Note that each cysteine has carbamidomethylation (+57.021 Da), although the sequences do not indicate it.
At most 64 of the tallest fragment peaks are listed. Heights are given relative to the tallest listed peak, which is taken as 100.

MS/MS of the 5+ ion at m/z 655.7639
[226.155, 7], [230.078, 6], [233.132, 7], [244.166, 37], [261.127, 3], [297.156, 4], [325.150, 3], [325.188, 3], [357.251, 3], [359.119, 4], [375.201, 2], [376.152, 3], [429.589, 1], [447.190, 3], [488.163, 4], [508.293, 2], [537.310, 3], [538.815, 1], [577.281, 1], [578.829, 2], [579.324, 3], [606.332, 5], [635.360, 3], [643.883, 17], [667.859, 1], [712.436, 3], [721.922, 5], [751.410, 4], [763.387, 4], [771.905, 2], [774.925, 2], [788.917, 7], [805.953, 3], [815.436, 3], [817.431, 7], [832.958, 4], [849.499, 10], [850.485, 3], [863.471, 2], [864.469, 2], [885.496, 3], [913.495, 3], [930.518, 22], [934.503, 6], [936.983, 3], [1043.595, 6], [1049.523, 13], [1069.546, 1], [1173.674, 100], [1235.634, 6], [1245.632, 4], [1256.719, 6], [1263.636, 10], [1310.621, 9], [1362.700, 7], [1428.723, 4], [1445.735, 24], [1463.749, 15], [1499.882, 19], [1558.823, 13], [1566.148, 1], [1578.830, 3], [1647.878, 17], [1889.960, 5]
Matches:
  NDEELNKLLGHVTIAQGGVLPNIHQNLLPK - 0.99
Mods: none; Calculated monoisotopic mass: 3273.7834 Da; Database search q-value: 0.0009; From protein: Histone H2A (BJF96_g10051, A0A2J8E8P5); Location: 92-121; Protein's organism: Verticillium dahliae; Residues whose order the peaks leave open: N1-D2, L5-L9, G10-H11, N22-I23, Q25-L27, P29-K30
Annotated peaks:
y2-H2O: 226.155
b2: 230.078
y2: 244.166
LPN internal: 325.188
y3: 357.251
b3: 359.119
y11 3+: 429.589
b4: 488.163
y9 2+: 538.815
y10-NH3 2+: 578.829
y11-NH3 2+: 635.360
y11 2+: 643.883
y6: 712.436
y13 2+: 721.922
b14 2+: 788.917
y15-NH3 2+: 805.953
b15-H2O 2+: 815.436
y7: 849.499
b18-NH3 2+: 936.983
b9: 1069.546
y10: 1173.674
a11: 1235.634
b11-H2O: 1245.632
b11: 1263.636
b12: 1362.700
b13-H2O: 1445.735
b13: 1463.749
y14: 1499.882
b14-H2O: 1558.823
b15: 1647.878
b18: 1889.960

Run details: The sample material stems from Verticillium dahliae JR2. Experimental condition: strain: JR2; material: mycelium; medium: simulated xylem medium; time: 2 days; extract: GFP pull-down eluate. The proteins underwent trypsin digestion. The instrument was Q Exactive HF. Charge deconvolution was applied to those fragments whose charge was readable.